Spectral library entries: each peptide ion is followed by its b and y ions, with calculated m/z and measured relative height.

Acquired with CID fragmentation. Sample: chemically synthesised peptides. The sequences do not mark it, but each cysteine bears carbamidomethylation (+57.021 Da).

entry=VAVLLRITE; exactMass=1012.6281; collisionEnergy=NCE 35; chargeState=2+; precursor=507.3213
m/e | Abundance | Ion
:--- | :--- | :---
631.377 | 999 | y5
744.461 | 769 | y6
843.530 | 719 | y7
765.535 | 649 | b7
866.582 | 639 | b8
433.795 | 509 | b8^2+
518.293 | 480 | y4
422.269 | 410 | y7^2+
270.181 | 320 | b3
383.265 | 320 | b4
249.108 | 300 | y2
496.349 | 280 | b5
652.450 | 250 | b6
171.113 | 190 | b2
362.192 | 100 | y3
148.060 | 70 | y1
914.567 | 60 | y8
457.787 | 40 | y8^2+
326.729 | 20 | b6^2+
372.734 | 10 | y6^2+

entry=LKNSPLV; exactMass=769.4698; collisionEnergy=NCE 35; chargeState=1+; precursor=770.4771
m/e | Abundance | Ion
:--- | :--- | :---
653.398 | 999 | b6
443.261 | 689 | b4
328.223 | 569 | y3
415.255 | 310 | y4
657.393 | 220 | y6
540.314 | 210 | b5
529.298 | 160 | y5
356.229 | 110 | b3
242.186 | 80 | b2
231.170 | 30 | y2

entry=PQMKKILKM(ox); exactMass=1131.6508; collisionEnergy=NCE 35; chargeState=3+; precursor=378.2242
m/e | Abundance | Ion
:--- | :--- | :---
357.159 | 999 | b3
307.178 | 328 | b5^2+
484.310 | 228 | b8^2+
454.277 | 214 | y7^2+
520.316 | 214 | y4
324.709 | 200 | y5^2+
226.119 | 185 | b2
363.720 | 185 | b6^2+
407.232 | 185 | y3
260.662 | 143 | y4^2+
485.254 | 128 | b4
166.053 | 114 | y1
518.306 | 114 | y8^2+
294.148 | 71 | y2
388.757 | 43 | y6^2+
420.262 | 43 | b7^2+
613.349 | 29 | b5
648.411 | 29 | y5
243.131 | 14 | b4^2+

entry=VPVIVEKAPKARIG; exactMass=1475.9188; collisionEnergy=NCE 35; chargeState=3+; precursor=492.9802
m/e | Abundance | Ion
:--- | :--- | :---
641.409 | 999 | y6
591.372 | 685 | y11^2+
689.432 | 457 | y13^2+
534.830 | 371 | y10^2+
420.774 | 171 | y8^2+
356.727 | 143 | y7^2+
197.128 | 86 | b2
321.208 | 86 | y6^2+
409.281 | 57 | b4
418.766 | 57 | b8^2+
637.392 | 57 | b6
296.197 | 29 | b3
416.262 | 29 | y4
485.296 | 29 | y9^2+
644.909 | 29 | b12^2+

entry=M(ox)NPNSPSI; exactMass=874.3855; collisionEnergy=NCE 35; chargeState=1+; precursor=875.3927
m/e | Abundance | Ion
:--- | :--- | :---
614.314 | 999 | y6
560.213 | 759 | b5
744.298 | 110 | b7
473.181 | 70 | b4
316.187 | 50 | y3
403.219 | 50 | y4
262.086 | 30 | b2
657.266 | 30 | b6
359.138 | 20 | b3
728.357 | 10 | y7